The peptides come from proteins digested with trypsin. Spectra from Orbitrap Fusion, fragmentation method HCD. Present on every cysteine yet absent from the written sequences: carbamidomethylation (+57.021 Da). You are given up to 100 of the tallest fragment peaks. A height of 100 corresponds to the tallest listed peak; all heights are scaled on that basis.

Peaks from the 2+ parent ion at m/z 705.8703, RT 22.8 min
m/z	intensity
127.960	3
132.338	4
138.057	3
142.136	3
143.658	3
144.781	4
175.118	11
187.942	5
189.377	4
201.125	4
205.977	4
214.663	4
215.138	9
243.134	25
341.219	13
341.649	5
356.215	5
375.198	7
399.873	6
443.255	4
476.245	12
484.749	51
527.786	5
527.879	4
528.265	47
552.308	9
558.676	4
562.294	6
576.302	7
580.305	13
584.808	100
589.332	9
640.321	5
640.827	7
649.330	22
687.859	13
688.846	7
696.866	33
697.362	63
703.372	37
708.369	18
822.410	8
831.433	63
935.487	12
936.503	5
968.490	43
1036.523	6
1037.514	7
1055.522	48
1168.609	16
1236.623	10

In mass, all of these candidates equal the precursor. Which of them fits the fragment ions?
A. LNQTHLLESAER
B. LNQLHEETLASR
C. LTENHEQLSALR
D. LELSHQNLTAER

It is D, LELSHQNLTAER. Counting the matched b and y ions gives 5 for A, 3 for B, 4 for C and 21 for D.

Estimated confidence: 0.99
Marked peaks: 175.118 is y1, 201.125 is internal LS, 215.138 is a2, 243.134 is b2, 356.215 is b3, 375.198 is y3, 443.255 is b4, 476.245 is y4, 484.749 is y8 2+, 528.265 is y9 2+, 562.294 is b5-H2O, 580.305 is b5, 584.808 is y10 2+, 589.332 is y5, 640.321 is y11-H2O 2+, 640.827 is y11-H2O 2+ isotope, 649.330 is y11 2+, 696.866 is prec-H2O 2+, 697.362 is prec-NH3 2+, 703.372 is y6, 708.369 is b6, 822.410 is b7, 831.433 is y7, 935.487 is b8, 968.490 is y8, 1037.514 is y9-H2O, 1055.522 is y9, 1168.609 is y10, 1236.623 is b11